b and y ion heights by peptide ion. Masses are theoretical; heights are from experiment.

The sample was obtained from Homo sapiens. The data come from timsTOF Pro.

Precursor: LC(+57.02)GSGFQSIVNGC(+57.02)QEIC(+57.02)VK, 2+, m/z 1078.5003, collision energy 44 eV
(246.181,650) (y2)
(274.122,638) (b2)
(406.212,903) (y3)
(475.197,505) (b5)
(519.296,710) (y4)
(622.265,698) (b6)
(648.339,578) (y5)
(750.324,999) (b7)
(776.397,349) (y6)
(837.356,806) (b8)
(936.428,325) (y7)
(950.440,518) (b9)
(993.449,891) (y8)
(1049.508,505) (b10)
(1107.492,951) (y9)
(1163.551,541) (b11)
(1206.561,265) (y10)
(1220.573,541) (b12)
(1319.645,241) (y11)
(1380.604,782) (b13)
(1406.677,806) (y12)
(1534.735,313) (y13)

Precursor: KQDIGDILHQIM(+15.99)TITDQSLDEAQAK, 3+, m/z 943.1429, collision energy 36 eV
(372.188,254) (b3)
(417.246,527) (y4)
(431.219,381) (y8++)
(485.272,272) (b4)
(542.293,699) (b5)
(546.288,554) (y5)
(574.807,545) (b10++)
(631.349,300) (b11++)
(657.320,418) (b6)
(704.866,463) (b12++)
(770.404,490) (b7)
(774.399,281) (y7)
(811.932,245) (b14++)
(861.431,91) (y8)
(862.456,872) (b15++)
(883.488,182) (b8)
(904.441,236) (y16++)
(919.969,545) (b16++)
(989.490,999) (y9)
(1020.547,209) (b9)
(1084.057,327) (b19++)
(1086.054,409) (y19++)
(1104.517,309) (y10)
(1141.570,518) (b20++)
(1143.568,218) (y20++)
(1172.078,372) (y21++)
(1205.564,291) (y11)
(1228.620,490) (y22++)
(1241.610,481) (b22++)
(1286.134,545) (y23++)
(1341.158,418) (b24++)
(1419.696,91) (y13)

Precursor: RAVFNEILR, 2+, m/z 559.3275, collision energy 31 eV
(288.203,240) (y2)
(327.214,217) (b3)
(401.287,522) (y3)
(474.282,574) (b4)
(530.330,342) (y4)
(588.325,384) (b5)
(644.373,208) (y5)
(717.368,999) (b6)
(791.441,245) (y6)
(830.452,361) (b7)
(890.509,125) (y7)
(943.536,157) (b8)
(961.547,236) (y8)

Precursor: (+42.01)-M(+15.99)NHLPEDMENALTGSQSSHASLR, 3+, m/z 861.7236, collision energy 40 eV
(288.203,749) (y2)
(304.096,897) (b2)
(335.685,965) (y6++)
(375.235,261) (y3)
(441.155,170) (b3)
(446.272,488) (y4)
(486.746,579) (y9++)
(554.239,693) (b4)
(565.781,999) (y11++)
(583.331,738) (y5)
(622.323,704) (y12++)
(651.292,795) (b5)
(670.363,238) (y6)
(670.766,851) (b11++)
(757.395,659) (y7)
(777.832,284) (b13++)
(885.454,465) (y8)
(895.361,340) (b7)
(966.939,363) (y18++)
(972.486,568) (y9)
(1015.466,681) (y19++)
(1026.402,352) (b8)
(1029.507,919) (y10)
(1072.008,454) (y20++)
(1130.555,647) (y11)
(1269.487,477) (b10)
(1340.525,375) (b11)

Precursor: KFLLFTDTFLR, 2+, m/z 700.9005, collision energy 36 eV
(389.255,536) (b3)
(435.271,251) (y3)
(502.339,404) (b4)
(536.319,298) (y4)
(649.407,324) (b5)
(651.346,86) (y5)
(752.394,490) (y6)
(865.482,99) (b7)
(899.462,999) (y7)
(1012.546,404) (y8)
(1113.598,463) (b9)
(1125.630,79) (y9)
(1272.699,93) (y10)

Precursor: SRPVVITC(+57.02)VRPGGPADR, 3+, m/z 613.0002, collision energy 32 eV
(244.140,685) (b2)
(335.169,830) (y7++)
(457.250,226) (b8++)
(458.236,435) (y4)
(506.784,81) (b9++)
(515.257,508) (y5)
(539.330,387) (b5)
(572.279,185) (y6)
(584.835,693) (b10++)
(593.293,781) (y11++)
(649.835,113) (y12++)
(652.414,653) (b6)
(669.331,379) (y7)
(690.382,451) (b13++)
(699.370,878) (y13++)
(748.904,387) (y14++)
(753.462,765) (b7)
(774.427,451) (b15++)
(797.430,999) (y15++)
(825.433,242) (y8)
(831.941,354) (b16++)
(913.492,201) (b8)
(1012.561,395) (b9)

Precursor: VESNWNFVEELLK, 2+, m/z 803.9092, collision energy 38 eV
(260.197,803) (y2)
(502.324,217) (y4)
(616.273,803) (b5)
(631.366,500) (y5)
(730.435,543) (y6)
(877.503,977) (y7)
(991.546,521) (y8)
(1291.668,456) (y10)
(1378.700,999) (y11)